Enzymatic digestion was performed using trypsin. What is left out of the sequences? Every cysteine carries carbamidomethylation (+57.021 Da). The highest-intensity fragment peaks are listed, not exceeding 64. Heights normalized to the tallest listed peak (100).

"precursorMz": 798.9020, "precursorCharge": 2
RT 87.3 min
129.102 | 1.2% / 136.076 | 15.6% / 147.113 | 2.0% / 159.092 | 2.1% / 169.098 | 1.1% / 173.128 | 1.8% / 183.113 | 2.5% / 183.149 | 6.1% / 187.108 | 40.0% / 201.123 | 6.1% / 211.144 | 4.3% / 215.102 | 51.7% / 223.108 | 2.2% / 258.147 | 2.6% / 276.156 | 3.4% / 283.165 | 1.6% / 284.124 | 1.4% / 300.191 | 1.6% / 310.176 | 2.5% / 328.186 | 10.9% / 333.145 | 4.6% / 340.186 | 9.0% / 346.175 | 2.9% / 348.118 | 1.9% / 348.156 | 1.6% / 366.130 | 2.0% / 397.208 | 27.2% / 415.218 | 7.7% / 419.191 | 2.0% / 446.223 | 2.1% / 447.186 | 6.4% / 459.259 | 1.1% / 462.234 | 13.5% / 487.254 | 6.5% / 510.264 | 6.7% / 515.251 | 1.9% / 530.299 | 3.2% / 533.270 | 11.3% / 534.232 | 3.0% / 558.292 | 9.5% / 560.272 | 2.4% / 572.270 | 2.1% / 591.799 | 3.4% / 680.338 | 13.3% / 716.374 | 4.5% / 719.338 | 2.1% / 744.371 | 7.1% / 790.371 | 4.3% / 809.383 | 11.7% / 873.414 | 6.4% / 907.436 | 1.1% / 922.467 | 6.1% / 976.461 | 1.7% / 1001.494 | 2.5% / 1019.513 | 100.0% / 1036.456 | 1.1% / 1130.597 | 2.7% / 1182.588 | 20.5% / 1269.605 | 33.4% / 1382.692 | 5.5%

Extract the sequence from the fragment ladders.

The precursor appears at m/z 798.9020 with charge 2+; its neutral mass is 1595.789 Da.

y series, C-terminal residue first, counted from water plus a proton (19.018):
y1 147.113: +128.095 = K
y2 276.156: +129.043 = E
y3 462.234: +186.078 = W
y4 533.270: +71.036 = A
y5 680.338: +147.068 = F
y6 809.383: +129.045 = E
y7 922.467: +113.084 = L/I
y8 1019.513: +97.046 = P
y9 1182.588: +163.075 = Y
y10 1269.605: +87.017 = S
y11 1382.692: +113.087 = L/I
From the final y ion to the full peptide (MH+): 214.10 = possibly D + V

The b ions, taken from the N-terminus, build up from a proton (1.007):
b2 215.102: +214.095 = possibly D + V
b3 328.186: +113.084 = L/I
b4 415.218: +87.032 = S

The steps fix {214.095}LSYPLEFAWEK, where a mass stands for residues that they leave open. I and L are not distinguished.

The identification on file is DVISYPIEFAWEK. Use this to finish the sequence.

The gap of 214.095 is DV, calculated 214.095.
Peptide mass: 1595.787 Da (calculated).

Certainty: very strong
Peak labels: y1 at 147.113; y2 at 276.156; y3 at 462.234; y4 at 533.270; y5 at 680.338; y6 at 809.383; y7 at 922.467; y8 at 1019.513; y8++ at 510.264; y9 at 1182.588; y9++ at 591.799; y10 at 1269.605; y11 at 1382.692; b2 at 215.102; b3 at 328.186; b4 at 415.218; y1-H2O at 129.102; y2-H2O at 258.147; y8-H2O at 1001.494; b3-H2O at 310.176; b4-H2O at 397.208; b5-H2O at 560.272; a2 at 187.108; a3 at 300.191; internal-IS-CO at 173.128; internal-IS-H2O at 183.113; internal-PI-CO at 183.149; internal-IS at 201.123; internal-PI at 211.144; internal-PIE at 340.186; internal-SYP at 348.156; internal-PIEF at 487.254; internal-EFAW at 534.232; internal-PIEFA at 558.292; internal-PIEFAW at 744.371; imm. Y at 136.076; imm. W at 159.092